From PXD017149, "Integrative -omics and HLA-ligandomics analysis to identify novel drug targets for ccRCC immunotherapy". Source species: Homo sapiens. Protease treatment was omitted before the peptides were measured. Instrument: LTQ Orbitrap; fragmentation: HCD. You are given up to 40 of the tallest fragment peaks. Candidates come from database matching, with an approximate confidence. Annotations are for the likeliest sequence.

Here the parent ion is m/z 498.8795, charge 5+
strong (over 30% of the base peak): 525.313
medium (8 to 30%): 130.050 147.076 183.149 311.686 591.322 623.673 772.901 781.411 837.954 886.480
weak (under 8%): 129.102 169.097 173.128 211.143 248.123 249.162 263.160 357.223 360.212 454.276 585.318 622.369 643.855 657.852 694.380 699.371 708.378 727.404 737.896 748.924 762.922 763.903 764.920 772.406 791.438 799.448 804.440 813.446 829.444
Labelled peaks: 147.076 y1 +Q; 248.123 y2 +T; 737.896 y15²⁺; 781.411 y16²⁺ +S; 837.954 y17²⁺ +I; 886.480 y18²⁺ +P; 591.322 y18³⁺; 623.673 y19³⁺ +P; 357.223 b3 +SLR; 454.276 b4 +P; 525.313 b5 +A; 263.160 b5²⁺; 622.369 b6 +P; 311.686 b6²⁺; 360.212 b7²⁺ +P; 130.050 y1-NH3; 643.855 y12-NH3²⁺; 772.406 y16-H2O²⁺; 772.901 y16-NH3²⁺; 829.444 y17-NH3²⁺; 799.448 b8-NH3; 585.318 b13-H2O²⁺; 173.128 a2; 169.097 int. PA; 183.149 int. PI-CO; 211.143 int. PI
Peptide matches:
1) SLRPAPPPISGGGYRARPAKAAATQ: 90%
Chemical formula: C109H180N36O31
Calculated monoisotopic mass: 2489.3615 Da
Explained intensity: 81%
Bond coverage: 10 of 24
Neutral mass: 2489.361 Da
Order taken from the database: S1-R3, G11-A23